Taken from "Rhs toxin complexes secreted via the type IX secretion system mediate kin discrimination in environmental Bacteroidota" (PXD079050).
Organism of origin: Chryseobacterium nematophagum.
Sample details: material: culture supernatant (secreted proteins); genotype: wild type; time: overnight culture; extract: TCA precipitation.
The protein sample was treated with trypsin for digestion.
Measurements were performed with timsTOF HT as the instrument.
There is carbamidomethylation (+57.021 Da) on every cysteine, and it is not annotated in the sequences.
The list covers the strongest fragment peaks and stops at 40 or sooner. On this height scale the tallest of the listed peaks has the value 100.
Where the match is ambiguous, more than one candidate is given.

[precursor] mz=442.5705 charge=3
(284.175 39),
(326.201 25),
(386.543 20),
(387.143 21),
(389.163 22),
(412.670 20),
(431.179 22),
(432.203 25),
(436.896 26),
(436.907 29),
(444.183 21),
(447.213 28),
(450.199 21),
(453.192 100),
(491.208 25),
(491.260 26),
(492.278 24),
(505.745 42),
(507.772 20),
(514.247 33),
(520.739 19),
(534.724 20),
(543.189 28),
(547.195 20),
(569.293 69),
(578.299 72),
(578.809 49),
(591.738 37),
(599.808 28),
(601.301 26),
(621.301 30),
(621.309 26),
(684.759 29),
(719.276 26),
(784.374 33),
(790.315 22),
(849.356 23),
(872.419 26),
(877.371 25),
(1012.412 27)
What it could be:
#1 GIKDKYEAHHK 99%
Modified residues: none | Precursor error: +0.7 ppm | Cleavages seen: 5 of 10 | Protein match: Chaperone protein ClpB (clpB, A0A3M7TD61) | Protein positions: 350-360 | Protein's organism: Chryseobacterium nematophagum | Measured neutral mass: 1324.690 Da
Identified fragments:
  284.175 y2+
  436.896 precursor-NH3+++
  505.745 y8-NH3++
  514.247 y8++
  569.293 y9-H2O++
  578.299 y9++
  621.309 y5+
  784.374 y6+